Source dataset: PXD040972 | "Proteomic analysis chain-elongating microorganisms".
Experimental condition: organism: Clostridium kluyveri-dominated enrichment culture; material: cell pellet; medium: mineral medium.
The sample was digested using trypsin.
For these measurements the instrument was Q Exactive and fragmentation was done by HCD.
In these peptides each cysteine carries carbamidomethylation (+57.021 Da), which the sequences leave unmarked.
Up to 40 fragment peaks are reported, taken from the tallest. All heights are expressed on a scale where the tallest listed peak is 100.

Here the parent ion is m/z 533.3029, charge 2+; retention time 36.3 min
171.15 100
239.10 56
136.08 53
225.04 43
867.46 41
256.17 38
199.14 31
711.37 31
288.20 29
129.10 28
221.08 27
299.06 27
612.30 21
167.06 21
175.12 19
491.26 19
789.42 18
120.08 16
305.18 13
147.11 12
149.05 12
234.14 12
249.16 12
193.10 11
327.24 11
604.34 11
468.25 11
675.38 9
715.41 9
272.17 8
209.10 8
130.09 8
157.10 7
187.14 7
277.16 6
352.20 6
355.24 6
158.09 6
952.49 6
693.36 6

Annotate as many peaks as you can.
129.10 (y1-H2O); 130.09 (y1-NH3); 136.08 (imm Y); 147.11 (y1); 157.10 (int. VG); 171.15 (a2); 199.14 (b2); 234.14 (y2); 256.17 (b3); 305.18 (y3); 327.24 (a4); 355.24 (b4); 468.25 (y4); 612.30 (y6); 693.36 (y7-H2O); 711.37 (y7); 867.46 (y9)

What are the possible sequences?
{"VVGVVGSYASK": "secure"}

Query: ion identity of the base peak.
Ion a2 is the peak at m/z 171.15: the first 2 residues (VV), charge 1+, minus CO.

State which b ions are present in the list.
b2, b3 and b4.

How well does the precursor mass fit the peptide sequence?
The computed m/z is 533.3006; the error is therefore +4.3 ppm.

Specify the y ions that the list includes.
y1, y2, y3, y4, y6, y7 and y9.